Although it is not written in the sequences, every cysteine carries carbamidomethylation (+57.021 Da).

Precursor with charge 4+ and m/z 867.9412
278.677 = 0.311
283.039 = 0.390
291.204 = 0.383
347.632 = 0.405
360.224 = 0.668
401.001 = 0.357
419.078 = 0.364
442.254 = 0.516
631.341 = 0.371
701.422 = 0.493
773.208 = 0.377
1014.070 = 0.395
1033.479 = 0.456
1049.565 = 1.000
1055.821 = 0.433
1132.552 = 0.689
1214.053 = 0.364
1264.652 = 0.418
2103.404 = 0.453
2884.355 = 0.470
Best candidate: AVEAFIDSAEVVVIGFLEGEESQGYQELVAAAK (tentative, 60%)
Peak annotations:
278.677 = 0.311 ?
283.039 = 0.390 ?
291.204 = 0.383 ?
347.632 = 0.405 ?
360.224 = 0.668 y4+
401.001 = 0.357 ?
419.078 = 0.364 ?
442.254 = 0.516 ?
631.341 = 0.371 b6+
701.422 = 0.493 y7+
773.208 = 0.377 ?
1014.070 = 0.395 ?
1033.479 = 0.456 b10+
1049.565 = 1.000 y10+
1055.821 = 0.433 ?
1132.552 = 0.689 b11+
1214.053 = 0.364 ?
1264.652 = 0.418 y12+
2103.404 = 0.453 ?
2884.355 = 0.470 ?

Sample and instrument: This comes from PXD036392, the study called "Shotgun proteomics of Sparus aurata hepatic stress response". Sample: Sparus aurata. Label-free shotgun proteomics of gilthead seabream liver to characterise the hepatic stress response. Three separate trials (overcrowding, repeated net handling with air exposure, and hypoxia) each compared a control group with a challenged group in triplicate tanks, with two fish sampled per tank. Conditions of this sample: material: liver; trial: overcrowding; time: 54 days. The protease used was trypsin. What were the spectra measured on? Q Exactive.